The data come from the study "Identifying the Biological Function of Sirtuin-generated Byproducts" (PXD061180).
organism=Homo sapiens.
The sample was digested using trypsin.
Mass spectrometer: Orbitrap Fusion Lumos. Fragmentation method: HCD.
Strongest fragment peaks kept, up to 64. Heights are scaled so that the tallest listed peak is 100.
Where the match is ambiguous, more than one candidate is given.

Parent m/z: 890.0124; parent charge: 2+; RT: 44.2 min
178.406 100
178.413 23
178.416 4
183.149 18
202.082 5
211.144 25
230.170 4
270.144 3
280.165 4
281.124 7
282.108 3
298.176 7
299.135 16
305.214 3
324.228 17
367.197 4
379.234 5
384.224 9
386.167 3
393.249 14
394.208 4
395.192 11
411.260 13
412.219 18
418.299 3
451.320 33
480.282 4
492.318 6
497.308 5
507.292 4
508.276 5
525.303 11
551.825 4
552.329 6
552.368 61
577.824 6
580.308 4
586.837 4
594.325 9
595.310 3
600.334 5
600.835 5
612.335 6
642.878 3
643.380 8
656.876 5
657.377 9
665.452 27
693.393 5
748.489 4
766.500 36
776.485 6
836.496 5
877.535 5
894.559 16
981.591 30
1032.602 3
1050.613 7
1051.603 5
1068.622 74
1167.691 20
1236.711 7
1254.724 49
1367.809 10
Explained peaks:
451.32: y1
552.37: y2
665.45: y3
766.50: y4
894.56: y5
981.59: y6
1068.62: y7
1167.69: y8
1254.72: y9
1367.81: y10
202.08: b2
299.14: b3
412.22: b4
525.30: b5
612.34: b6
748.49: y4-H2O
877.54: y5-NH3
1050.61: y7-H2O
1051.60: y7-NH3
1236.71: y9-H2O
281.12: b3-H2O
282.11: b3-NH3
394.21: b4-H2O
395.19: b4-NH3
507.29: b5-H2O
508.28: b5-NH3
594.33: b6-H2O
595.31: b6-NH3
693.39: b7-H2O
384.22: a4
497.31: a5
183.15: PL-CO internal
211.14: PL internal
280.17: SPL-H2O internal
298.18: SPL internal
324.23: PLL internal
411.26: SPLL internal
305.21: tag ion
Top hit: NSPLLSVSSQTITK(+304.21)
Chance of being right: 0.99
Other possibilities: n/a
Chemical formula: C71[13C]7H136N18[15N]2O26 | Calculated monoisotopic mass: 1778.0110 Da | Precursor error: -0.4 ppm | Cleavages seen: 12 of 13 | Source protein: RING finger protein 214 (RNF214, Q8ND24) | Organism: Homo sapiens | Stretches of unproven order: N1-S2